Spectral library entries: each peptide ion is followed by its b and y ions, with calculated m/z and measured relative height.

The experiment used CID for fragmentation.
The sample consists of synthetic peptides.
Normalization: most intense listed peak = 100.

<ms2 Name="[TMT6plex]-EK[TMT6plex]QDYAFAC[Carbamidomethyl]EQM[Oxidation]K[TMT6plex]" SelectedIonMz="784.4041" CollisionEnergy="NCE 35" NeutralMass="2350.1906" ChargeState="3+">
<mass>480.282 706.385 597.332 670.866 850.921 914.951 561.813 940.443 376.276 651.370 716.471 988.468 1011.480 1392.649 523.311 754.342 1158.548 1193.657 1411.762 579.778 959.556</mass>
<y>100 48 43 43 33 29 19 19 14 14 14 14 14 14 10 10 10 10 10 5 5</y>
<ion>"b4^2" "b8^2" "b6^2" "b7^2" "b10^2" "b11^2" "b5^2" "y5" "y1" "y3" "b2" "b12^2" "y6" "y9" "y2" "y10^2" "y7" "b6" "b8" "y7^2" "b4"</ion>
</ms2>

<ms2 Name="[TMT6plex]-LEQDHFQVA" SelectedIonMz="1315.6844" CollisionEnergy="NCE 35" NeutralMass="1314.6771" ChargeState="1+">
<mass>1226.637 1127.568 715.382 999.510 852.441 472.297 844.395 973.437 600.355 601.309</mass>
<y>100 68 63 36 28 8 7 7 5 2</y>
<ion>"b8" "b7" "b4" "b6" "b5" "b2" "y7" "y8" "b3" "y5"</ion>
</ms2>

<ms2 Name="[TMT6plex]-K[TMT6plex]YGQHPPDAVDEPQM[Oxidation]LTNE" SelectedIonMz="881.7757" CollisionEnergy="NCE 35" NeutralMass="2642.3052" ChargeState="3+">
<mass>833.951 898.473 1011.028 1141.088 1084.546 691.385 536.819 776.438 854.878 848.382 1191.520 1072.630 726.904 751.329 977.424 1571.689 468.289 946.999 363.151 476.235 585.345 587.428 623.271 807.513 935.571 1169.683 1262.557 1381.763 1666.895 1092.451</mass>
<y>100 72 36 33 30 27 23 23 20 19 12 11 8 7 6 4 3 3 2 2 2 2 2 2 2 2 2 2 2 1</y>
<ion>"b11^2" "b12^2" "b14^2" "b16^2" "b15^2" "b8^2" "b5^2" "b10^2" "y15^2" "y7" "y10" "b5" "b9^2" "y6" "y8" "y14" "b4^2" "b13^2" "y3" "y4" "b6^2" "b1" "y5" "b3" "b4" "b6" "y11" "b8" "b11" "y9"</ion>
</ms2>

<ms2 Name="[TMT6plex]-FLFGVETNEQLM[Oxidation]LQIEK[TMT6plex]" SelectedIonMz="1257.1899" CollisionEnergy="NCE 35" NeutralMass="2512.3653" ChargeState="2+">
<mass>1023.571 793.481 922.524 490.323 618.402 637.391 694.413 859.545 1507.799 376.276 505.318 746.461 938.998 1006.580 1119.665 1137.614 1266.657 1394.715 1591.856 1720.899 1767.919 1876.989 377.239 860.953 1490.809 1654.835</mass>
<y>100 83 83 50 50 50 50 50 50 33 33 33 33 33 33 33 33 33 33 33 33 33 17 17 17 17</y>
<ion>"b7" "b5" "b6" "b2" "y3" "b3" "b4" "y5" "b11" "y1" "y2" "y4" "y14^2" "y6" "y7" "b8" "b9" "b10" "y11" "y12" "b13" "y14" "b1" "y12^2" "y10" "b12"</ion>
</ms2>

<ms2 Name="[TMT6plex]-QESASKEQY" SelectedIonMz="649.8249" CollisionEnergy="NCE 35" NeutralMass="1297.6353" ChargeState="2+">
<mass>559.288 860.468 732.373 989.510 487.271 495.259 574.303 310.140 439.182 567.277 358.229 812.378 471.214 645.341 430.737 725.346 941.421 182.081 654.309</mass>
<y>100 50 42 40 33 33 27 15 10 8 7 7 5 5 3 3 3 2 2</y>
<ion>"b8^2" "b6" "b5" "b7" "b2" "b7^2" "b3" "y2" "y3" "y4" "b1" "y7" "y8^2" "b4" "b6^2" "y6" "y8" "y1" "y5"</ion>
</ms2>

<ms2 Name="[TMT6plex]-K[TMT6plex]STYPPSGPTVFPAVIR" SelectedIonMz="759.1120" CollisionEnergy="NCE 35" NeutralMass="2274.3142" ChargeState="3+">
<mass>669.382 938.571 469.789 737.919 702.430 610.358 1240.705 638.869 999.599 1051.109 388.258 555.361 787.453 1337.758 518.316 572.330 860.987 1056.620 775.508 801.498 1143.652 587.428 620.856 902.546 750.914 994.567 500.303 566.842 674.460 687.395 528.814 844.954 1276.730 458.309 945.032 288.203 337.734 351.719 387.271 909.514 1219.709 294.218 1035.624 1500.821</mass>
<y>100 57 49 42 22 20 19 18 16 16 14 14 14 14 12 12 11 11 9 9 9 8 8 8 7 7 5 5 5 5 4 4 4 3 3 2 2 2 2 2 2 1 1 1</y>
<ion>"y13^2" "b4" "b4^2" "b10^2" "y6" "b7^2" "y12" "b8^2" "y9" "b16^2" "b3^2" "y5" "b11^2" "y13" "b5^2" "y11^2" "b12^2" "y10" "b3" "y7" "y11" "b1" "y12^2" "y8" "y14^2" "b15^2" "y9^2" "b6^2" "b2" "b9^2" "y10^2" "y16^2" "b8" "y4" "b14^2" "y2" "b2^2" "y6^2" "y3" "b13^2" "b7" "b1^2" "b5" "y14"</ion>
</ms2>

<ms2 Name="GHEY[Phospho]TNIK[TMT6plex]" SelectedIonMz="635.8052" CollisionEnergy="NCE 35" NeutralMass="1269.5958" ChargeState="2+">
<mass>603.403 376.276 947.480 895.335 704.450 1076.523 567.160 538.765 607.294 489.360 324.130 195.088 782.250 668.208 474.244 352.729 448.171 334.607 391.629</mass>
<y>100 58 36 35 29 28 25 23 22 19 16 14 8 6 4 2 2 1 1</y>
<ion>"y3" "y1" "y5" "b7" "y4" "y6" "b4" "y6^2" "y7^2" "y2" "b3" "b2" "b6" "b5" "y5^2" "y4^2" "b7^2" "b5^2" "b6^2"</ion>
</ms2>

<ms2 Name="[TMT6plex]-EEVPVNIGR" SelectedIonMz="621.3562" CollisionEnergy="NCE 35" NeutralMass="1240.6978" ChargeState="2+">
<mass>587.324 488.255 655.389 754.457 897.488 883.500 783.445 359.213 1067.593 230.137 1010.572 442.253 684.377 328.198 459.267 232.140 345.224 558.336 175.119</mass>
<y>100 84 84 70 53 42 33 25 22 14 13 8 7 4 4 3 3 3 2</y>
<ion>"b3" "b2" "y6" "y7" "b6" "y8" "b5" "b1" "b8" "y4^2" "b7" "y8^2" "b4" "y6^2" "y4" "y2" "y3" "y5" "y1"</ion>
</ms2>

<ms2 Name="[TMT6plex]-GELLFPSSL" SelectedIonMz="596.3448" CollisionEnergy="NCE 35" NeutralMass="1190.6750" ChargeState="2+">
<mass>789.471 403.219 642.402 550.287 973.556 219.134 529.318 663.371</mass>
<y>100 79 20 17 4 2 2 1</y>
<ion>"b5" "y4" "b4" "y5" "b7" "y2" "b3" "y6"</ion>
</ms2>